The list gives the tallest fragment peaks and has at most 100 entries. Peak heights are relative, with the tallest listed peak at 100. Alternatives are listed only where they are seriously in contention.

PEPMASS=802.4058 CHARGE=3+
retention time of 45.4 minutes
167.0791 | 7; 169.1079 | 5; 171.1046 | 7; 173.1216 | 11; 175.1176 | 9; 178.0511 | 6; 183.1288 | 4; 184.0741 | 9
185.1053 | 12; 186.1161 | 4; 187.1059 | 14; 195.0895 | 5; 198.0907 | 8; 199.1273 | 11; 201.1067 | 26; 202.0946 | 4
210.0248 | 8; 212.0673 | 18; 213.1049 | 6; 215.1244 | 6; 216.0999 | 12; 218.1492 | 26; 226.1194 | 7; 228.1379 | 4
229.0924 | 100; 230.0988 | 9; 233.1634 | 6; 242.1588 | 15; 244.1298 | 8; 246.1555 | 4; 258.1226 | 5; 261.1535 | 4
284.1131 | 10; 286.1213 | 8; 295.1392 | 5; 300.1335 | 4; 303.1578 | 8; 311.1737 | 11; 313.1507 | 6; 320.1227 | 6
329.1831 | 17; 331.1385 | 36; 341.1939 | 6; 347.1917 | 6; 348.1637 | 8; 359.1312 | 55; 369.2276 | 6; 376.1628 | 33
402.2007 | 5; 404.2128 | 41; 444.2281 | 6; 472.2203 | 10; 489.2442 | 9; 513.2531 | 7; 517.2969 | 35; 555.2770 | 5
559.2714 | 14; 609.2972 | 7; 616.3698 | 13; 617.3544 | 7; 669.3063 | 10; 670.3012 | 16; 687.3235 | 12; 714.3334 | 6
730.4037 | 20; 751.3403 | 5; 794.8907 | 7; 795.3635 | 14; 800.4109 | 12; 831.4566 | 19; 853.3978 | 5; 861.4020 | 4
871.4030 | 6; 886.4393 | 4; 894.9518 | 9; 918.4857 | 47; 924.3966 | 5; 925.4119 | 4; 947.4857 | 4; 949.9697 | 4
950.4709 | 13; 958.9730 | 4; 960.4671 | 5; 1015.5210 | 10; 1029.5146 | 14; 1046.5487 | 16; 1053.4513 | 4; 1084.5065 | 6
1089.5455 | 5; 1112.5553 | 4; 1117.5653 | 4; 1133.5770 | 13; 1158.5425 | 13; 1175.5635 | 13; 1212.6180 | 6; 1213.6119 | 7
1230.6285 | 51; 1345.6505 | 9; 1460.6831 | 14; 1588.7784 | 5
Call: [Carbamidomethyl]-NGFIQSLKDDPSQSTNVLGEAK
How sure: moderate
Assignments: 229.0924: b(2)+, 359.1312: b(3)-NH3+, 1230.6285: y(12)+, 918.4857: y(9)+, 404.2128: y(4)+, 517.2969: y(5)+, 376.1628: b(3)+, 218.1492: y(2)+, 730.4037: y(7)+, 831.4566: y(8)+, 212.0673: b(2)-NH3+, 329.1831: y(3)-H2O+, 1046.5487: y(10)+, 1460.6831: y(14)+, 1029.5146: y(10)-NH3+, 950.4709: y(18)-NH3++, 1133.5770: y(11)+, 616.3698: y(6)+, 1175.5635: b(10)+, 1158.5425: b(10)-NH3+, 472.2203: b(4)-NH3+, 1015.5210: y(19)++, 489.2442: b(4)+, 1345.6505: y(13)+, 894.9518: y(17)++, 244.1298: int KD, 348.1637: a(3)+, 794.8907: y(15)++, 1213.6119: y(12)-NH3+, 1212.6180: y(12)-H2O+, 313.1507: int PSQ, 347.1917: y(3)+, 1588.7784: y(15)+, 295.1392: int PSQ-H2O, 949.9697: y(18)-H2O++, 1117.5653: y(21)++, 958.9730: y(18)++, 886.4393: y(17)-NH3++

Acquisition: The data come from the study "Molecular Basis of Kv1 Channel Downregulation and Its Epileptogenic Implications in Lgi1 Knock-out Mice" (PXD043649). The sample comes from Mus musculus. Experimental condition: extract: anti-Kv1.2 immunoprecipitate (CHAPS-solubilised). The proteins underwent trypsin digestion. Instrument = Q Exactive.